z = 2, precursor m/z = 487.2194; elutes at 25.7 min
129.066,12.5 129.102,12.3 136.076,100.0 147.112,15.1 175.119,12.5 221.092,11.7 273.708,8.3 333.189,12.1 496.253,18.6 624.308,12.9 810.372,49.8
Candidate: YGEQYASR (very likely, 90%)
Mods: none; Formula: C42H60N12O15; Explained intensity: 82%; Backbone bonds with an ion: 6 of 7; Protein's organism: Solanum lycopersicum; Observed mass: 972.424 Da
Explained peaks:
- 136.076: Y immonium
- 810.372: y7+
- 496.253: y4+
- 624.308: y5+
- 175.119: y1+
- 333.189: y3+
- 221.092: b2+

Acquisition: The sample originates from Solanum lycopersicum. Recorded for this sample: strain: Micro-Tom; material: stamens from 10 mm floral buds. The digest was prepared with trypsin. Data acquired on Q Exactive.